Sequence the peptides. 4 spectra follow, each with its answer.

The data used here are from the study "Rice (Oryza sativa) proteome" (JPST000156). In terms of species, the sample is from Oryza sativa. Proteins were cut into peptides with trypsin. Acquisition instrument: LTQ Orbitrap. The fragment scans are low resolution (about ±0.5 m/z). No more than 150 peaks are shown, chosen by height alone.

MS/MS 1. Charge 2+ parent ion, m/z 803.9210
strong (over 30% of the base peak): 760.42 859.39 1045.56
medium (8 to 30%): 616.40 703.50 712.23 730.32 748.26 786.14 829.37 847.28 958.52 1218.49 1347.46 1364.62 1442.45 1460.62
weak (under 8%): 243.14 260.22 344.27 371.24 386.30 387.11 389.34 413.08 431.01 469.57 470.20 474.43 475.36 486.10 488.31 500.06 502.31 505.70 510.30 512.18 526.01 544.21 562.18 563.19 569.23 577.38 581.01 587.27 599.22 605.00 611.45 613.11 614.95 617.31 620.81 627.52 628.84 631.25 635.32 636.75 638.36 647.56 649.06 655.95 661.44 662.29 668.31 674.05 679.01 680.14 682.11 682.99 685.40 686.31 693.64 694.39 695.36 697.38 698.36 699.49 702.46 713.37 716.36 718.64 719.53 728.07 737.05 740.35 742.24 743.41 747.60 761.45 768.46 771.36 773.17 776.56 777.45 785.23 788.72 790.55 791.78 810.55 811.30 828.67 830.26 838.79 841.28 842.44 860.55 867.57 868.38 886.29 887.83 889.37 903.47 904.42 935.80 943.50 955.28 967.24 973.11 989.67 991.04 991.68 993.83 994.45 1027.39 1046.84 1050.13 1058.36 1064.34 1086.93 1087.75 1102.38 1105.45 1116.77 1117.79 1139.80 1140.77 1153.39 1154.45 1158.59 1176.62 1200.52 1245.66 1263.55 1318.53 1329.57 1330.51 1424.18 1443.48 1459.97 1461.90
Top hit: LETSMSVVGSNLELK
Confidence: 0.99
Error: -0.6 ppm
Share of listed intensity explained: 61%
Peak labels: 760.42 y7, 859.39 y8, 1045.56 y10, 703.50 y6, 829.37 b8-H2O, 730.32 b7-H2O, 958.52 y9, 748.26 b7, 1347.46 b13, 1460.62 b14, 847.28 b8, 1218.49 b12, 616.40 y5, 1364.62 y13, 1329.57 b13-H2O, 886.29 b9-H2O, 1176.62 y11, 1263.55 y12, 562.18 b5, 904.42 b9, 742.24 y7-H2O, 371.24 y3-H2O, 544.21 b5-H2O, 631.25 b6-H2O, 502.31 y4, 1105.45 b11, 1200.52 b12-H2O, 761.45 y7 13C, 617.31 y5 13C, 860.55 y8 13C, 260.22 y2, 599.22 y5-NH3, 830.26 b8-H2O 13C

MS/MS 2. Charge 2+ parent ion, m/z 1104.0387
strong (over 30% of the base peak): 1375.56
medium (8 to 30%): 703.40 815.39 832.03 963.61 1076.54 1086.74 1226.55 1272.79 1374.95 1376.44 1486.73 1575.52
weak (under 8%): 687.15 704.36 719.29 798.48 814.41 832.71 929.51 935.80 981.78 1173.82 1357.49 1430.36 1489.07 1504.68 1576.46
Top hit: LQNEFSLPSDIEMPLQMSK
Confidence: 0.90
Error: -1.0 ppm
Share of listed intensity explained: 75%
Peak labels: 1375.56 y12, 703.40 y6, 1486.73 b13-H2O, 1575.52 y14, 815.39 b7-NH3, 1076.54 y9, 1376.44 y12 13C, 1226.55 b11-H2O, 963.61 y8, 704.36 y6 13C, 929.51 b8, 1504.68 b13, 1357.49 y12-H2O, 814.41 b7-H2O, 719.29 b6, 1576.46 y14 13C

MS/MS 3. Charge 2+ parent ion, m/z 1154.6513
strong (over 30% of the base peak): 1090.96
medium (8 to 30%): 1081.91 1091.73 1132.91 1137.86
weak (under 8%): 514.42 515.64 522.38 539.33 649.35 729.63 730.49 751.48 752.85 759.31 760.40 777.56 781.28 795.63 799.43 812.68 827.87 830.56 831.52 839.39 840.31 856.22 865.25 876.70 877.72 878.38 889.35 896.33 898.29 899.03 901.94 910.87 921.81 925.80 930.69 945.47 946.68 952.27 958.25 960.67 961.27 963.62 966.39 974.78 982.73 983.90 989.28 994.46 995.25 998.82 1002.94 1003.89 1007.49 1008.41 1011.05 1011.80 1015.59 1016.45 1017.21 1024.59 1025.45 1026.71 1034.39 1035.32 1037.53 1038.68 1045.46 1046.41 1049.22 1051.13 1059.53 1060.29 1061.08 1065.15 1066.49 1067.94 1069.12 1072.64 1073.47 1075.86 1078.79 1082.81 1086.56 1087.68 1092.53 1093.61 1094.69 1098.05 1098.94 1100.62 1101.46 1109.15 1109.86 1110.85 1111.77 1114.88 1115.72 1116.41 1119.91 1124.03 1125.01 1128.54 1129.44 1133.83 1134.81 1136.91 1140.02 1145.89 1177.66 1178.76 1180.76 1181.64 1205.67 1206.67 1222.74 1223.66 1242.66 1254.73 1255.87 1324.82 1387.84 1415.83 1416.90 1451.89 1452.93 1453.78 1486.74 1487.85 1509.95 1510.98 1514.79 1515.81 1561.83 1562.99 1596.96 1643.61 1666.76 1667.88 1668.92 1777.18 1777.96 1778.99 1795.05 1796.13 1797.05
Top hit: IFPRPTSGPLRPIVQC(cam)QTLK
Confidence: 0.90
Error: -0.2 ppm
Share of listed intensity explained: 9%
Peak labels: 1081.91 b19++, 1086.56 y9, 1024.59 y18++, 839.39 b8-NH3, 1795.05 y16, 1796.13 y16 13C, 1205.67 b11-NH3, 1087.68 y9 13C, 1206.67 b11-NH3 13C, 840.31 b8-NH3 13C

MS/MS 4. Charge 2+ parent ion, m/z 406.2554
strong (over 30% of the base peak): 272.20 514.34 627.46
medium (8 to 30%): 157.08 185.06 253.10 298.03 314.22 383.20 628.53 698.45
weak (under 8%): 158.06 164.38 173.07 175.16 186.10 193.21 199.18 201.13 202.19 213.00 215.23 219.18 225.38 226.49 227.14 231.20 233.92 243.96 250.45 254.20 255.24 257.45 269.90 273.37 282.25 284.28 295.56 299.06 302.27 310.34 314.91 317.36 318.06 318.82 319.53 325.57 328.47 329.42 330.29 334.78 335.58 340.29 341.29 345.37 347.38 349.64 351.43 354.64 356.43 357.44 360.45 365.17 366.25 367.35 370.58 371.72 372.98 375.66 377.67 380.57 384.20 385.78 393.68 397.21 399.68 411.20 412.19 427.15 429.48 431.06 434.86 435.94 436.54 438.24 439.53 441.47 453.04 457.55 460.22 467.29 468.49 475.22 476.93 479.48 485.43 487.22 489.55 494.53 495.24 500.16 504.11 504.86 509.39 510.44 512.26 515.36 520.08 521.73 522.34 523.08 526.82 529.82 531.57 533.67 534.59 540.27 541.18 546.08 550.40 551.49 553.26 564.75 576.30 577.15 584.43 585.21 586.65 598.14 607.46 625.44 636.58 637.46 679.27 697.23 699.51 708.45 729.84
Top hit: IALIEPR
Confidence: 0.98
Error: -0.1 ppm
Share of listed intensity explained: 81%
Source protein: Cullin-associated NEDD8-dissociated protein 1 (Os02g0167700, B9F386)
Peak labels: 627.46 y5, 514.34 y4, 272.20 y2, 185.06 b2, 314.22 y5++, 698.45 y6, 383.20 y3-H2O, 628.53 y5 13C, 157.08 a2 or y1-H2O, 540.27 b5, 515.36 y4 13C, 699.51 y6 13C, 384.20 y3-H2O 13C, 541.18 b5 13C